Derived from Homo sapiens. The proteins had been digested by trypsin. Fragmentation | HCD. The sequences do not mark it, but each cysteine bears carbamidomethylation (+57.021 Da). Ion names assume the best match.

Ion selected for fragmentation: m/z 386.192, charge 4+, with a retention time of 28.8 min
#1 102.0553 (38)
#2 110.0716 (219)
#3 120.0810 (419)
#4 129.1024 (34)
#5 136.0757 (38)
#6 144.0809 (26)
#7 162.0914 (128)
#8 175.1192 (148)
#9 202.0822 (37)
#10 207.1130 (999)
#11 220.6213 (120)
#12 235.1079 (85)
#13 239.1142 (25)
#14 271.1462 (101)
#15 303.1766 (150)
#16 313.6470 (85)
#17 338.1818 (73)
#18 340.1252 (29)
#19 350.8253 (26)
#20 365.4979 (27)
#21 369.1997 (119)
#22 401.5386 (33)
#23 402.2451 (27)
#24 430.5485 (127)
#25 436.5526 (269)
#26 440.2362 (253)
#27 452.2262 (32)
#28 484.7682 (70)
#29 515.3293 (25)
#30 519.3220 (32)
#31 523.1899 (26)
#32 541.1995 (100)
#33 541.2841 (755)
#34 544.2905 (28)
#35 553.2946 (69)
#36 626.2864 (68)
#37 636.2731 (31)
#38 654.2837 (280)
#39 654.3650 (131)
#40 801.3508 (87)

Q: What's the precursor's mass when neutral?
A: 1540.739 Da [(m/z − 1.00728) × 4].

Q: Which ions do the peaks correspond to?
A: y1 +R 175.12, y2 +Q 303.18, y3 +H 440.24, y3^2+ 220.62, y4 +T 541.28, y4^2+ 271.15, y5 +I 654.37, y8^2+ +SNL 484.77, y9^2+ +H 553.29, y9^3+ 369.20, y11^3+ +SD 436.55, b2 +SF 235.11, y9-H2O^2+ 544.29, a2 207.11, int SN 202.08, int TH 239.11, int SDH 340.13, int HSNL 452.23, imm(H) 110.07, imm(F) 120.08

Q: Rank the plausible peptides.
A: SFSDHSNLITHQR (99%)

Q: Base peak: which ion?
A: Assignment for m/z 207.1130: a2, i.e. the first 2 residues (SF), charge 1+, minus CO.

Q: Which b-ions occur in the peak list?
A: b2.

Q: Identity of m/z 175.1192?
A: The ion at m/z 175.1192 is y1, corresponding to the last residue (R), charge 1+.